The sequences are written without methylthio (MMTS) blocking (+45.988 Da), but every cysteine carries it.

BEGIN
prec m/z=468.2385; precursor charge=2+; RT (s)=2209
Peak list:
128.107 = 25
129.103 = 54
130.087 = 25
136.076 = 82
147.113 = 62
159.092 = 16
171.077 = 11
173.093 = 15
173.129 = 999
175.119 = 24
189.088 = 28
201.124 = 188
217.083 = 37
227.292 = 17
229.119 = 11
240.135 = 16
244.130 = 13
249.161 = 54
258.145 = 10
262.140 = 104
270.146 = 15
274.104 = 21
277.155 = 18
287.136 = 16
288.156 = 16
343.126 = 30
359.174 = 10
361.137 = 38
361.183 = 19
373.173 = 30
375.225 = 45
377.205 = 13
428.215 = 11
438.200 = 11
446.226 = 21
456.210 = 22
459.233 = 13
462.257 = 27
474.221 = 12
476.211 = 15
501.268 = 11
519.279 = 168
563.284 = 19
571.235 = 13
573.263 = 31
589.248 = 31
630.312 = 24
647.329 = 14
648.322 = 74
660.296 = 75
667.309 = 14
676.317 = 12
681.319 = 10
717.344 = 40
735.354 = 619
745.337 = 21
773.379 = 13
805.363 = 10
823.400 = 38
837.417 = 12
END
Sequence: SLSEGSLDK
Match probability: 99%
Mods: none | Chemical formula: C38H66N10O17 | Calculated mass: 934.4607 Da | Precursor mass error: +1.8 ppm | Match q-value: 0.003 | Peptide ends: one end was not made by the enzyme
Identified fragments: 147.113 = y1, 262.140 = y2, 375.225 = y3, 462.257 = y4, 519.279 = y5, 648.322 = y6, 735.354 = y7, 201.124 = b2, 288.156 = b3, 474.221 = b5, 129.103 = y1-H2O, 130.087 = y1-NH3, 244.130 = y2-H2O, 501.268 = y5-H2O, 630.312 = y6-H2O, 717.344 = y7-H2O, 359.174 = y7-H2O²⁺, 270.146 = b3-H2O, 456.210 = b5-H2O, 173.129 = a2, 446.226 = a5, 459.233 = precursor-H2O²⁺, 189.088 = int(SE-CO), 217.083 = int(SE), 229.119 = int(LD), 240.135 = int(GSL-H2O), 258.145 = int(GSL), 274.104 = int(SEG), 361.137 = int(SEGS), 373.173 = int(GSLD)

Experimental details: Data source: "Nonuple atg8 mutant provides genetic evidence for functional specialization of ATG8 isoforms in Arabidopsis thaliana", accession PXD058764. In terms of species, the sample is from Arabidopsis thaliana. Conditions of this sample: strain: Col-0; material: seedlings, 7-day-old; extract: streptavidin pull-down of biotinylated proteins, on-bead trypsin digest. Digestion protease: trypsin. The mass spectrometer used was Orbitrap Exploris 480, with HCD as the fragmentation method.